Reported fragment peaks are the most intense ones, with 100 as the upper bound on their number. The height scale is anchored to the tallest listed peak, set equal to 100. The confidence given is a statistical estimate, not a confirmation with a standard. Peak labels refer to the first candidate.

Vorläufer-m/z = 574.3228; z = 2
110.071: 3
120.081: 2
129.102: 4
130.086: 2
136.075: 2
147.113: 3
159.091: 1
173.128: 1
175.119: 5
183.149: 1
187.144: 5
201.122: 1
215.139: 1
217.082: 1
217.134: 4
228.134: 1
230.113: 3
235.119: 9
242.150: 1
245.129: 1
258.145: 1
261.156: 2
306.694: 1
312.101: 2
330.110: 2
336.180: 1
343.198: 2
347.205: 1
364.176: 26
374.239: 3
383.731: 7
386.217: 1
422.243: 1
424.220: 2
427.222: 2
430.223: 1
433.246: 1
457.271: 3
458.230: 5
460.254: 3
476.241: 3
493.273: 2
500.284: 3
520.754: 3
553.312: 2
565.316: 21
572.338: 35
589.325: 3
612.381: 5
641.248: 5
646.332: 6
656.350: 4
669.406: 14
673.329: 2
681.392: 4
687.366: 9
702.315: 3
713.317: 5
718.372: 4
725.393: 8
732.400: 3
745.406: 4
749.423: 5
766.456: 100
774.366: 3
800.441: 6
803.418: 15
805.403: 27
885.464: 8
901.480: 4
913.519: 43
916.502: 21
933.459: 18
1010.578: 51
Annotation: {"Imm-H": 110.071, "Imm-F": 120.081, "y_1": 175.119, "internal-PF-CO": 217.134, "b_2": 235.119, "internal-GLA": 242.150, "internal-PF": 245.129, "y_6++": 306.694, "b_3-H2O": 364.176, "y_8++": 383.731, "y_9++": 457.271, "internal-PGPGLA": 493.273, "precursor-H2O++": 565.316, "y_6": 612.381, "y_7": 669.406, "y_8-NH3": 749.423, "y_8": 766.456, "b_8": 803.418, "y_9": 913.519, "y_10": 1010.578}
Possible identities: {"HPFPGPGLAVR": "confident, 99%"}
Molecular formula: C54H82N16O12 | Calculated monoisotopic mass: 1146.6298 Da | Error: +1.1 ppm | Share of listed intensity explained: 56% | Bond coverage: 7 of 10 | From protein: GMP synthase [glutamine-hydrolyzing] (PPAR00522_LOCUS17703, A0A7S0YS74) | Neutral mass: 1146.631 Da | Order not shown by the fragments: P6-L8, A9-V10

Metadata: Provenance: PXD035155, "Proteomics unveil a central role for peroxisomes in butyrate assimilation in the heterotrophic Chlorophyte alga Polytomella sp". Sample: Polytomella sp. SAG 198.80. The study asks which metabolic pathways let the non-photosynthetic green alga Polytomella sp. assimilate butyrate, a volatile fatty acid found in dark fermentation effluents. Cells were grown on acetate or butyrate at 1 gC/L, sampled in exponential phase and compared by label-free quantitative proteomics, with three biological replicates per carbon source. Conditions of this sample: strain: SAG 198.80; material: cells; medium: HAP medium with acetate (1 gC/L); time: exponential growth phase. Protein digestion was performed with trypsin. MS instrument: Q Exactive HF.